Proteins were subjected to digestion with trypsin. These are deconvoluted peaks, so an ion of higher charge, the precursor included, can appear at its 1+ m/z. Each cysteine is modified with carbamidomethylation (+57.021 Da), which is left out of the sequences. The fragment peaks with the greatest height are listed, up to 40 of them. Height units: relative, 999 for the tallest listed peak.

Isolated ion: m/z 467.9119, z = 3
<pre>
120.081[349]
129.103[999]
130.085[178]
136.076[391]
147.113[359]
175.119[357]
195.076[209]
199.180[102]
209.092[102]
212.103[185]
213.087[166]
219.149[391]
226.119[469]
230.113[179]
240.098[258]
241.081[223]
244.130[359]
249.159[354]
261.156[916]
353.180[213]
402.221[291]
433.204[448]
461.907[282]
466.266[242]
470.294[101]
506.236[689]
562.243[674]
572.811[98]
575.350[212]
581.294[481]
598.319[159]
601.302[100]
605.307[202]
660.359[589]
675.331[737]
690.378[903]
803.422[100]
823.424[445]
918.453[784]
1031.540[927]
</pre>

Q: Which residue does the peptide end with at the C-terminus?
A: Lysine, written K.

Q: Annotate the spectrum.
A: y1-H2O+ (129.103), y1-NH3+ (130.085), y1+ (147.113), a2+ (230.113), b2-H2O+ (240.098), b2-NH3+ (241.081), y2-NH3+ (244.130), y2+ (261.156), b3-H2O+ (353.180), y7++ (402.221), y4+ (433.204), parent-H2O+++ (461.907), b4-H2O+ (466.266), int ILDK (470.294), y5+ (562.243), y10++ (572.811), b5-H2O+ (581.294), y6+ (675.331), y7+ (803.422), y8+ (918.453), y9+ (1031.540)

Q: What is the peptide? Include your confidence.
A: QEILDKLEGDNK
Confidence in the match: near certain

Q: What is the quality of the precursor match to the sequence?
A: The theoretical m/z is 467.9122, which gives an error of -0.6 ppm.

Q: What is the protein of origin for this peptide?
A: Protein-lysine N-methyltransferase LOC113504911 (LOC113504911, A0A7E5WR27, Trichoplusia ni), residues 29 to 40.

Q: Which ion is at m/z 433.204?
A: That's y4+ at m/z 433.204, in other words the last 4 residues (GDNK), charge 1+.

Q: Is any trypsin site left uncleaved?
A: 1 in total, after K6.